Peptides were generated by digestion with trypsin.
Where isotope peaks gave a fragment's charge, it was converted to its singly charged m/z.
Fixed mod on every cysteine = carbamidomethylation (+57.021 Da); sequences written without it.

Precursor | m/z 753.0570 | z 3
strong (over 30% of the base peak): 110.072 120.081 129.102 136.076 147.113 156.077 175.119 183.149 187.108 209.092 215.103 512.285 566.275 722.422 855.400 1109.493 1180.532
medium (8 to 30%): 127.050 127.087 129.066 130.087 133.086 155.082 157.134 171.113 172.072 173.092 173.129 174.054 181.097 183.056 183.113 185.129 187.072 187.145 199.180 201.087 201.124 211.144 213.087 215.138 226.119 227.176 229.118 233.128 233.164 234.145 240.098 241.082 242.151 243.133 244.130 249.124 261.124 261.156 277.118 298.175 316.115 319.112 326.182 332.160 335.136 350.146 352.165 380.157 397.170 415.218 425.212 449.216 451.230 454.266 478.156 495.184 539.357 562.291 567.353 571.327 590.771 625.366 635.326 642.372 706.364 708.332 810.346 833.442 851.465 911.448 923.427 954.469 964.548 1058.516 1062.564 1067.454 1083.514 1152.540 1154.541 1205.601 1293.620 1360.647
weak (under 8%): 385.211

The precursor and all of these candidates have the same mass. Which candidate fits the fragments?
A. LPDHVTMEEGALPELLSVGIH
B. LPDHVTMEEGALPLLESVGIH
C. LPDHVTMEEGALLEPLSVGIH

Choice C, LPDHVTMEEGALLEPLSVGIH. Totals of matched b and y ions: 12 for A, 11 for B and 14 for C.

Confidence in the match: firm
Explained peaks: y_1 (156.077); y_3 (326.182); y_5 (512.285); y_6 (625.366); y_7 (722.422); y_8 (851.465); y_9 (964.548); b_2 (211.144); b_5 (562.291); b_8 (923.427); b_10 (1109.493); b_11 (1180.532); b_11^2+ (590.771); b_12 (1293.620); y_8-H2O (833.442); a_2 (183.149); a_3 (298.175); a_11 (1152.540); internal-SVG-H2O (226.119); internal-GAL (242.151); internal-SVG (244.130); internal-EEG (316.115); internal-PDH (350.146); internal-DHV (352.165); internal-PDHV (449.216); internal-PLSVG (454.266); internal-PLSVGI (567.353); H immonium (110.072)